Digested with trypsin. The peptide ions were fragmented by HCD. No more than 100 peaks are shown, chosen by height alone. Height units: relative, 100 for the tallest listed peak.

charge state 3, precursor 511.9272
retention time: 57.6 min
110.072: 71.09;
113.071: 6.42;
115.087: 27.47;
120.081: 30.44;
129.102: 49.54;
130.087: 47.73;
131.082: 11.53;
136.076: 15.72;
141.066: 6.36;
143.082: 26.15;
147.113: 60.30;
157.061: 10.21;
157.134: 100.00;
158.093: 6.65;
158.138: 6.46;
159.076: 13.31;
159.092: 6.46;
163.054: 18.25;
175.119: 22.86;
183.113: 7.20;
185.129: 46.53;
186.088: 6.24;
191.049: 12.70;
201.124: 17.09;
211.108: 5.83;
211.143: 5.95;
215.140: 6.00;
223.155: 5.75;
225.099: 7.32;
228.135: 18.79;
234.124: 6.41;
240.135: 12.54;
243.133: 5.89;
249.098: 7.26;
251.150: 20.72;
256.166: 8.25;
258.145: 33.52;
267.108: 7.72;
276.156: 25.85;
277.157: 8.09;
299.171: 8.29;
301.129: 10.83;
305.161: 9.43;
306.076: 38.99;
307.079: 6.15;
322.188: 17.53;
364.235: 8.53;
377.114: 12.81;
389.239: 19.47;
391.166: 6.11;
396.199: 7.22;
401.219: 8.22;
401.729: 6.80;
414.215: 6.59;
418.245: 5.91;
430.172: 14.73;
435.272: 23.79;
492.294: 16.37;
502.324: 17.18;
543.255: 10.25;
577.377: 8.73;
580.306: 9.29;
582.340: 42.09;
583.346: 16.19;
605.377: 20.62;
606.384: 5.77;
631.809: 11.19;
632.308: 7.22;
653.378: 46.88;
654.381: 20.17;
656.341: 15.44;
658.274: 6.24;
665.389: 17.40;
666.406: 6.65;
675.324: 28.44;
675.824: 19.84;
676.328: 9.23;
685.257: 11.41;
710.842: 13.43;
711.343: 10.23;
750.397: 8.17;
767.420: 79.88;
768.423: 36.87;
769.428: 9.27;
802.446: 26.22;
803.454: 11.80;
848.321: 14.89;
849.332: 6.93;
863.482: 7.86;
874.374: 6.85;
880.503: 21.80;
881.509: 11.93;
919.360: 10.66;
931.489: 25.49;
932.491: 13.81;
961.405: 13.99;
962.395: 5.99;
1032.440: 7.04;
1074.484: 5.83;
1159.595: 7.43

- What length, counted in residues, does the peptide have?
  13 residues long.

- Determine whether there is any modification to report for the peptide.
  No reportable modification.

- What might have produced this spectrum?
  LASCDIEHYLLEK
Conf.: almost certain
Competing matches: none

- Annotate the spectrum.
  157.134 [a2]; 110.072 [immonium H]; 147.113 [y1]; 129.102 [y1-H2O]; 130.087 [y1-NH3]; 185.129 [b2]; 306.076 [internal SCD]; 258.145 [y2-H2O]; 675.324 [y11^2]; 802.446 [y6]; 276.156 [y2]; 931.489 [y7]; 675.824 [y11^2 M+1]; 389.239 [y3]; 665.389 [y5]; 502.324 [y4]; 136.076 [immonium Y]; 430.172 [internal EHY]; 932.491 [y7 M+1]; 710.842 [y12^2]; 377.114 [internal ASCD]; 803.454 [y6 M+1]; 631.809 [y10^2]; 543.255 [internal IEHY]; 711.343 [y12^2 M+1]; 580.306 [y9^2]; 676.328 [y11^2 M+2]; 277.157 [y2 M+1]; 1159.595 [y9]; 632.308 [y10^2 M+1]; 1032.440 [b9]; 401.729 [y6^2]; 414.215 [internal HYL]; 158.138 [a2 M+1]; 307.079 [internal SCD M+1]

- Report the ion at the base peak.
  The m/z 157.134 peak is a2, meaning the first 2 residues (LA), charge 1+, minus CO.